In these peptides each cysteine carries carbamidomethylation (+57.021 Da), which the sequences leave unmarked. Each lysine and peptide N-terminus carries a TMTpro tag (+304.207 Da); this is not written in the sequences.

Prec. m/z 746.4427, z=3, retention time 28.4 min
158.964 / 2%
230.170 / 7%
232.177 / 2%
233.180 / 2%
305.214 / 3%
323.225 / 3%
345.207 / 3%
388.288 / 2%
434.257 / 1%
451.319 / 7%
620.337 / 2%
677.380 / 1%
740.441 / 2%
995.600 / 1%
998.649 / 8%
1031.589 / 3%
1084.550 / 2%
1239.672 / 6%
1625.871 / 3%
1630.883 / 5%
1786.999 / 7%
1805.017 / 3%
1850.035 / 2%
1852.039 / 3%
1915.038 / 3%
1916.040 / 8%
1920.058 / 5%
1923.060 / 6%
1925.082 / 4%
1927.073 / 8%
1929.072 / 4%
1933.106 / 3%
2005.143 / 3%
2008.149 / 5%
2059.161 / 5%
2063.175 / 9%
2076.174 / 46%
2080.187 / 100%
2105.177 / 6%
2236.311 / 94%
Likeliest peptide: EKEEDKDK
Conf.: 0.85
Chemical formula: C73[13C]28H169N15[15N]8O31
Precursor mass error: +0.3 ppm
Matched intensity: 10%
Bond coverage: 4 of 7
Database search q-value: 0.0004
Protein match: 26S proteasome non-ATPase regulatory subunit 2 (Psmd2, Q4FZT9)
Position in protein: 624-631
Protein's organism: Rattus norvegicus
Observed mass: 2236.306 Da
Order not fixed by the main ion series: K2-E3, E4-D5, K6-D7
What each peak is:
* 305.214 = cleaved tag
* 434.257 = b1
* 451.319 = y1
* 620.337 = b5 2+
* 677.380 = y6-H2O 2+
* 740.441 = p-H2O 3+
* 995.600 = b3
* 998.649 = y3
* 1239.672 = b5
* 1786.999 = b7

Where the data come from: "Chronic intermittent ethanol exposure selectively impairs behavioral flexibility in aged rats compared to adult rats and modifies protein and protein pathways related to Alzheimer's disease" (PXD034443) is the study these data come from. Biological source: Rattus norvegicus. The digesting enzyme was trypsin. Tandem mass spectra were obtained on Q Exactive HF.